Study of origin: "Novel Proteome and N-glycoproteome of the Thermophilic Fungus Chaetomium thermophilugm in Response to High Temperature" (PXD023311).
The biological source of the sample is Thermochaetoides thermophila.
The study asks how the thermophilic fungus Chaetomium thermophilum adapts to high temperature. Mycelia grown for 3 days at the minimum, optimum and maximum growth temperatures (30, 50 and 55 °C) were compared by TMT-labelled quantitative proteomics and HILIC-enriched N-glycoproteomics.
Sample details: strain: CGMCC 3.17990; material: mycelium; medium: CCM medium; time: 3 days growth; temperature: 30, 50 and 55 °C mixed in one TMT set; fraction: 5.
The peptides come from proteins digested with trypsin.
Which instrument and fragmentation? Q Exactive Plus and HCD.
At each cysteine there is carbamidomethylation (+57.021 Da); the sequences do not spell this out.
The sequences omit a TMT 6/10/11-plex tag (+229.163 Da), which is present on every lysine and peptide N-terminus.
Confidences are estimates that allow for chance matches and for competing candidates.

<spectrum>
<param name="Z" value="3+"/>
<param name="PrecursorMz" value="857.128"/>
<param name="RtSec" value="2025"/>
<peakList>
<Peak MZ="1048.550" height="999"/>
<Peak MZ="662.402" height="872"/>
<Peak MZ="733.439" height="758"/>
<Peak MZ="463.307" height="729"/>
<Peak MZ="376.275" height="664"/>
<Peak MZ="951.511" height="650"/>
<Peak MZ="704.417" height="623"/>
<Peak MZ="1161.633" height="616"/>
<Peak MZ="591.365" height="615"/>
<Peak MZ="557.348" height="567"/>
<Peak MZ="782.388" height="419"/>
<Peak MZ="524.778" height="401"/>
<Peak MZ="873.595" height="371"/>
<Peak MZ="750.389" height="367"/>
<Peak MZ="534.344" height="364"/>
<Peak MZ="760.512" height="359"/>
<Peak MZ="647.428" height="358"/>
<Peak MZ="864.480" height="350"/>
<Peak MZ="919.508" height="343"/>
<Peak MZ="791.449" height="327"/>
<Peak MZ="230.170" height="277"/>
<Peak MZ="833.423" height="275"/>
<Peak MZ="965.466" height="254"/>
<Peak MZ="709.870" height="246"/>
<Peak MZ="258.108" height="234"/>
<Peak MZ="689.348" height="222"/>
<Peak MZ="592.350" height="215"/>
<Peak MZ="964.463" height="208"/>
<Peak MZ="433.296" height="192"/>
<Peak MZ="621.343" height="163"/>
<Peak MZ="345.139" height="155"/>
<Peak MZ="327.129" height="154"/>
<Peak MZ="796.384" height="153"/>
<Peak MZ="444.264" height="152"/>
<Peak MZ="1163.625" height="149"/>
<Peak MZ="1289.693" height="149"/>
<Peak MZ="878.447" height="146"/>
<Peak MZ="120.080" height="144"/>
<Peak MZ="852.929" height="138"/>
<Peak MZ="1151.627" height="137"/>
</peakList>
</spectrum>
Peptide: DVIFSQELQESLSMAAQSK
Est. probability: 90%
Chemical formula: C106[13C]8H187N25[15N]2O37S; Theoretical neutral mass: 2568.3511 Da; Bonds covered: 16 of 18; Protein: Prohibitin-like protein (CTHT_0006590, G0RYG3); Protein's organism: Chaetomium thermophilum; Residues whose order the peaks leave open: D1-V2, S11-L12
What each peak is:
immonium F	120.080
intact tag	230.170
internal QE	258.108
internal SQE-H2O	327.129
internal SQE	345.139
y1	376.275
b2	444.264
y2	463.307
b3	557.348
y3	591.365
y4	662.402
b4	704.417
y5	733.439
b5	791.449
y6	864.480
b6	919.508
y7	951.511
b7	1048.550
y9	1151.627
b8	1161.633
b9	1289.693